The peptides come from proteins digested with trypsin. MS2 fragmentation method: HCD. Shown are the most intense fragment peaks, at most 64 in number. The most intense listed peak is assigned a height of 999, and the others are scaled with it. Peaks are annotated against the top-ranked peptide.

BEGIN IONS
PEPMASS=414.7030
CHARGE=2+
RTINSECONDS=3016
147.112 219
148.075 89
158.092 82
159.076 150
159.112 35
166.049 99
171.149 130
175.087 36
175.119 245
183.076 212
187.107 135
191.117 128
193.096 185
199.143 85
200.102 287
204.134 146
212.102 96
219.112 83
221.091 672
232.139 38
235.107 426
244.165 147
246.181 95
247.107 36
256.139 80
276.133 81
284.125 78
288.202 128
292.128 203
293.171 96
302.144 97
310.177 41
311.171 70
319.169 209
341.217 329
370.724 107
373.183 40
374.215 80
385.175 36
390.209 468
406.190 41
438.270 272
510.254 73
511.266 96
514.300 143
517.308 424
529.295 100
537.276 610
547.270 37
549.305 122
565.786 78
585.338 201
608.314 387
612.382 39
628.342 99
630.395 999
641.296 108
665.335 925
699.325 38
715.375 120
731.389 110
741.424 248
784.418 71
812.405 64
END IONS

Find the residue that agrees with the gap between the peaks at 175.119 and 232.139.
Taking the difference yields 57.020, in agreement with glycine (G), residue mass 57.021.

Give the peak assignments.
175.12 y1, 232.14 y2, 319.17 y3, 390.21 y4, 537.28 y5, 608.31 y6, 665.34 y7, 221.09 b2, 292.13 b3, 158.09 y1-NH3, 302.14 y3-NH3, 373.18 y4-NH3, 193.10 a2, 406.19 prec-NH3^2, 276.13 GAF internal

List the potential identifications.
YGAFASGR
ID confidence: near certain, 99%